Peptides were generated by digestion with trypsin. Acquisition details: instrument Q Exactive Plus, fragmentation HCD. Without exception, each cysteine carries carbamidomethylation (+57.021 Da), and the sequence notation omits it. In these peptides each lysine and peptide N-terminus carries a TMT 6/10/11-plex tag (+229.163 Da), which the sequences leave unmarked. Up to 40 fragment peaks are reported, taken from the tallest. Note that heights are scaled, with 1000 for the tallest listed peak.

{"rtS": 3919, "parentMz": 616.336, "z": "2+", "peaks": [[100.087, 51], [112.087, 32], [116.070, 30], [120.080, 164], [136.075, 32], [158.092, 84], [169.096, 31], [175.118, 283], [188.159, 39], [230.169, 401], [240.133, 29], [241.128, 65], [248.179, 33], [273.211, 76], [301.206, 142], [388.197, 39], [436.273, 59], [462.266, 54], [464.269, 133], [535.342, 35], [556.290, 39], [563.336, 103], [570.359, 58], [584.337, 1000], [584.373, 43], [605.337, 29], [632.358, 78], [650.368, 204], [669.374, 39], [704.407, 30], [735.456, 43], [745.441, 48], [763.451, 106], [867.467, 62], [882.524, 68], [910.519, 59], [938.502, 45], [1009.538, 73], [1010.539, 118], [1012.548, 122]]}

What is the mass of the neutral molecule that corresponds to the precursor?
M = (m/z − 1.00728) × 2 = 1230.657 Da.

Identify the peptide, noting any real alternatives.
AYVSLFM[Oxidation]R 0.99

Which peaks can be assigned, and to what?
precursor-CH4SO^2 584.337 | intact tag 230.169 | y1 175.118 | b4 650.368 | imm(F) 120.080 | b1 301.206 | b2 464.269 | b5 763.451 | b3 563.336 | y1-NH3 158.092 | b4-H2O 632.358 | a1 273.211 | a6 882.524 | y7-CH4SO 867.467 | a2 436.273 | b6 910.519 | b5-H2O 745.441 | a5 735.456 | a3 535.342 | imm(Y) 136.075 | imm(R-NH3) 112.087 | y6-CH4SO 704.407 | y5-CH4SO 605.337

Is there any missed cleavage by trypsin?
There are none.

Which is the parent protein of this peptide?
Chromodomain-helicase-DNA-binding protein 5 (Chd5, A2A8L1), residues 1468 to 1475; number of other genes with the same peptide: 2.